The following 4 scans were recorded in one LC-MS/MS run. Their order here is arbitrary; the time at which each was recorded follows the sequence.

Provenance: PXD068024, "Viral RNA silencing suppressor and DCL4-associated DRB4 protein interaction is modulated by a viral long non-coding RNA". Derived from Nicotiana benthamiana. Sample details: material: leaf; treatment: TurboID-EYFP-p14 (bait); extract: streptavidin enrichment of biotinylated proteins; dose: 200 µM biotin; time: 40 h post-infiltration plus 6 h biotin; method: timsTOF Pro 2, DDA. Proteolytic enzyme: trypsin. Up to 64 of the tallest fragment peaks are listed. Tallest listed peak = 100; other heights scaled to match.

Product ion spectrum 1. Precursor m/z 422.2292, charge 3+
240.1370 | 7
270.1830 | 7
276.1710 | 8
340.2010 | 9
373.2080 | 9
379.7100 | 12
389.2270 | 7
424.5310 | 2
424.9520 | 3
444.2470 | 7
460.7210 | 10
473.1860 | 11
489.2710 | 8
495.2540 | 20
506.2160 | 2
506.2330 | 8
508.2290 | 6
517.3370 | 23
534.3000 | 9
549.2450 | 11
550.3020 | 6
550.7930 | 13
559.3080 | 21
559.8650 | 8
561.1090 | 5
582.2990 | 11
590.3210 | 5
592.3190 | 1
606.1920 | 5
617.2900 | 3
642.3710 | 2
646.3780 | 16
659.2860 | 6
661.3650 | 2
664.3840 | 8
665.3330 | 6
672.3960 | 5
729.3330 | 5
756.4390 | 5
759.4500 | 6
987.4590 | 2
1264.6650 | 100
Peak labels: y4+ at 517.3370, y5+ +E at 646.3780, y6+ +I at 759.4500, y8++ +DD at 495.2540, y9++ +K at 559.3080, y9+++ at 373.2080, b2+ +FK at 276.1710, b4+ +DD at 506.2330, y9-H2O++ at 550.3020, b9-H2O++ at 550.7930, internal DDIE at 473.1860
Peptide: FKDDIEKLEK (very high)
Recorded at 11.5 min

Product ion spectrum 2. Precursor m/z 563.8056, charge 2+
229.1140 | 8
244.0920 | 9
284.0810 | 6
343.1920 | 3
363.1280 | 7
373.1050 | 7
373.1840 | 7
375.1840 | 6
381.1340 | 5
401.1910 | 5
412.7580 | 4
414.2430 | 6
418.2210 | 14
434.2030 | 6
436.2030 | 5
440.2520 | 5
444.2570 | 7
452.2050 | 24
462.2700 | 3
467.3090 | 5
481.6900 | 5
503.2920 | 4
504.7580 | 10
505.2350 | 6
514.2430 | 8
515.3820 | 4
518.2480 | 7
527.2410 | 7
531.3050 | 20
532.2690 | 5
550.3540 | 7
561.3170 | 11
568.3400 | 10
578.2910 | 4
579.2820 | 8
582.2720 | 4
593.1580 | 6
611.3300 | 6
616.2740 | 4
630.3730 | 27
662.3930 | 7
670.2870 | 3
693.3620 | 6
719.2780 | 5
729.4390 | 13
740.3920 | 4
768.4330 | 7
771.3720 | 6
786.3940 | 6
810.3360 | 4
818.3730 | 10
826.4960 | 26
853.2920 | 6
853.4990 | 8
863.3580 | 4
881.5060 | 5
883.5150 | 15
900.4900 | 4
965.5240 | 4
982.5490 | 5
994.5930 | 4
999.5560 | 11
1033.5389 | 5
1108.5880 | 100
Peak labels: y3+ +GWR at 418.2210, y4+ +L at 531.3050, y5+ +V at 630.3730, y6+ +V at 729.4390, y7+ +P at 826.4960, y8+ +G at 883.5150, b2+ +QD at 244.0920, y3-NH3+ at 401.1910, b6-H2O+ at 578.2910, b6-NH3+ at 579.2820
Peptide: QDGPVVLGWR (very high)
Recorded at 29.0 min

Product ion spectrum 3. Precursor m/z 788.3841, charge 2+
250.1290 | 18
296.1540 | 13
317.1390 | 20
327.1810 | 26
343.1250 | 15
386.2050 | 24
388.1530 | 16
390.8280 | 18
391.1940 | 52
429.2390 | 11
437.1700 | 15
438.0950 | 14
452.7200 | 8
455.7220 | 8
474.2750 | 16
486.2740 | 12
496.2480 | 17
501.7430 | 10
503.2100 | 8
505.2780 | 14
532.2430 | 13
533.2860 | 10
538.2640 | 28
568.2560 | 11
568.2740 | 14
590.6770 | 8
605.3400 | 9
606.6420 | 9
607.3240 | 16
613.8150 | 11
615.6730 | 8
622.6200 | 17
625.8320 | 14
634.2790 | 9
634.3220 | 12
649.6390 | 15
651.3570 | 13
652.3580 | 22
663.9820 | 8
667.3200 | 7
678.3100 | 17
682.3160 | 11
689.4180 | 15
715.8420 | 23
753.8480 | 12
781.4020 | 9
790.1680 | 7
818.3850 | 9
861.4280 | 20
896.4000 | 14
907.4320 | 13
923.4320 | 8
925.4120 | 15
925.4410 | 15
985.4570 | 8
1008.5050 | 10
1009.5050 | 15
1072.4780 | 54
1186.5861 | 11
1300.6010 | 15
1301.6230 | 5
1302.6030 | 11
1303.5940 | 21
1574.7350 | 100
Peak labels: y4+ at 568.2560, y5+ +V at 667.3200, y7+ +EE at 925.4120, y8+ +F at 1072.4780, b3+ +FKD at 391.1940, b5+ +IF at 651.3570, b8+ +EEV at 1008.5050, b10+ +YE at 1300.6010, b4-H2O+ at 486.2740, b5-NH3+ at 634.3220, b8-NH3++ at 496.2480
Peptide: FKDIFEEVYEEK (very high)
Recorded at 32.3 min

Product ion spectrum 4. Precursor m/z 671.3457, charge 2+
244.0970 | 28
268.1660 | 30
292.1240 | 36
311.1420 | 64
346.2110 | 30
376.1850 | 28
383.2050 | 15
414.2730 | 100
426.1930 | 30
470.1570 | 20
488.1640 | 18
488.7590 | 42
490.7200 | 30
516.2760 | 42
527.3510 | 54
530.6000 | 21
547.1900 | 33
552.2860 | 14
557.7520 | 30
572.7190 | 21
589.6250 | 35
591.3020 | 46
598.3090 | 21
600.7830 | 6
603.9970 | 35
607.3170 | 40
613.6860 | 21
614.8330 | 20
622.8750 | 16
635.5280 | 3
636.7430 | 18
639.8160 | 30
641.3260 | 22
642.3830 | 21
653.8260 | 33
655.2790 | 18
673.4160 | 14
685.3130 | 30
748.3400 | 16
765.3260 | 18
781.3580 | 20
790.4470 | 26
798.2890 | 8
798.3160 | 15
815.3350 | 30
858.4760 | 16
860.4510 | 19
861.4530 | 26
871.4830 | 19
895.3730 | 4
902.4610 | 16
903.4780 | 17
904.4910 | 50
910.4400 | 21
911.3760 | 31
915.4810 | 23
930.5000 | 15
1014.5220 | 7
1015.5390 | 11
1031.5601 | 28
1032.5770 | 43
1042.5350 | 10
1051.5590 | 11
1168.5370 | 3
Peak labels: y4+ at 414.2730, y5+ +I at 527.3510, y6+ +D at 642.3830, y8+ +NF at 903.4780, y9+ +Q at 1031.5601, y9++ at 516.2760, b2+ +FY at 311.1420, b6+ at 815.3350, y9-NH3+ at 1014.5220, b6-NH3+ at 798.3160, b7-NH3+ at 911.3760, internal PLG at 268.1660, internal FDI at 376.1850
Peptide: FYQNFDIPLGK (very high)
Recorded at 34.7 min